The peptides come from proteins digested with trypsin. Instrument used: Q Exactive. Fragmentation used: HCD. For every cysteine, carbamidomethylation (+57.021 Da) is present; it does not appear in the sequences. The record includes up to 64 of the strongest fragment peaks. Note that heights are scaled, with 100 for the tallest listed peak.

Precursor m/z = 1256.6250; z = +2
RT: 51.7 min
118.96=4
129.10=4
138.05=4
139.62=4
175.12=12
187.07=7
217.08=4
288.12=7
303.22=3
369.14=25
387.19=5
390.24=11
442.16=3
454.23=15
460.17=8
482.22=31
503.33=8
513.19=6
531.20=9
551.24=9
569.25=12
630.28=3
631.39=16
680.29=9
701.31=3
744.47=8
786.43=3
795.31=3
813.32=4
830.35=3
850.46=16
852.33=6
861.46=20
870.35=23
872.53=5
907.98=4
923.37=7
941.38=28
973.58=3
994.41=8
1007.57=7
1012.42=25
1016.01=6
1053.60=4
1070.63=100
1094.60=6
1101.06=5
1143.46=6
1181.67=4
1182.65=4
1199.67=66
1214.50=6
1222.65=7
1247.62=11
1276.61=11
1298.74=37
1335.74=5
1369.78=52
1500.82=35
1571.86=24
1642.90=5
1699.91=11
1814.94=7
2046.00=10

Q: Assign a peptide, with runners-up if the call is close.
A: [Gln->pyro-Glu]-QAEGLSEDGAAMAVEPTQIQLSKR
Conf.: high, 99%

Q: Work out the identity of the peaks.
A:
m/z 175.12: y_1
m/z 303.22: y_2
m/z 390.24: y_3
m/z 503.33: y_4
m/z 631.39: y_5
m/z 744.47: y_6
m/z 872.53: y_7
m/z 973.58: y_8
m/z 1070.63: y_9
m/z 1199.67: y_10
m/z 1298.74: y_11
m/z 1369.78: y_12
m/z 1500.82: y_13
m/z 1571.86: y_14
m/z 786.43: y_14^2
m/z 1642.90: y_15
m/z 1699.91: y_16
m/z 850.46: y_16^2
m/z 1814.94: y_17
m/z 907.98: y_17^2
m/z 1016.01: y_19^2
m/z 1101.06: y_21^2
m/z 369.14: b_4
m/z 482.22: b_5
m/z 569.25: b_6
m/z 813.32: b_8
m/z 870.35: b_9
m/z 941.38: b_10
m/z 1012.42: b_11
m/z 1143.46: b_12
m/z 1214.50: b_13
m/z 1053.60: y_9-NH3
m/z 1181.67: y_10-H2O
m/z 1182.65: y_10-NH3
m/z 551.24: b_6-H2O
m/z 680.29: b_7-H2O
m/z 795.31: b_8-H2O
m/z 852.33: b_9-H2O
m/z 923.37: b_10-H2O
m/z 994.41: b_11-H2O
m/z 454.23: a_5
m/z 1247.62: prec-H2O^2
m/z 187.07: int. EG
m/z 217.08: int. SE
m/z 387.19: int. EGLS